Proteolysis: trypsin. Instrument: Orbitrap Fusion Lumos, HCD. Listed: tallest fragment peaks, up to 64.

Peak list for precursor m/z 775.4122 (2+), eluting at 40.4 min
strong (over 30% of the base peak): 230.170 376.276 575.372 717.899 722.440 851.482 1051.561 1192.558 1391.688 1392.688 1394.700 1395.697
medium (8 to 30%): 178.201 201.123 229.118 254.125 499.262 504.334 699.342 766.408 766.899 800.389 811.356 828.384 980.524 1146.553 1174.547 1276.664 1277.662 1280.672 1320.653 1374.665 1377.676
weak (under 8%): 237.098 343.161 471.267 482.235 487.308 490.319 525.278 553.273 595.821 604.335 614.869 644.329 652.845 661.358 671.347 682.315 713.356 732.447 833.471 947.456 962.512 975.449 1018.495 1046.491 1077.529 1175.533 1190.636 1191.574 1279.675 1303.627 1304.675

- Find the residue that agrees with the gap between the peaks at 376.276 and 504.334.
  gap=128.058; residue=glutamine (Q); residue mass=128.059

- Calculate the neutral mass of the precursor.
  Neutral mass = 2 × (m/z − 1.00728) = 1548.810 Da.

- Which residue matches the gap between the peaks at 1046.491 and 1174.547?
  The residue mass of glutamine (Q) is 128.059, which matches the gap of 128.056.

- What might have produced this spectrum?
  DLNRAEEFAQK(tmt) [very high]

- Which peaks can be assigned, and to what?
  y1+ +K(tmt): 376.28
y2+ +Q: 504.33
y3+ +A: 575.37
y4+ +F: 722.44
y5+ +E: 851.48
y6+ +E: 980.52
y7+ +A: 1051.56
y8++ +R: 604.34
y9++ +N: 661.36
y10++ +L: 717.90
b2+ +DL: 229.12
b3+ +N: 343.16
b4+ +R: 499.26
b6+ +AE: 699.34
b7+ +E: 828.38
b8+ +F: 975.45
b9+ +A: 1046.49
b10+ +Q: 1174.55
y2-NH3+: 487.31
y5-H2O+: 833.47
y6-H2O+: 962.51
y8-NH3+: 1190.64
y8-NH3++: 595.82
y9-NH3+: 1304.68
y9-NH3++: 652.85
b4-NH3+: 482.24
b5-NH3+: 553.27
b6-NH3+: 682.32
b7-NH3+: 811.36
a2+: 201.12
a4+: 471.27
a6+: 671.35
a7+: 800.39
a8+: 947.46
a9+: 1018.50
a10+: 1146.55
prec-H2O++: 766.41
prec-NH3++: 766.90
whole tag: 230.17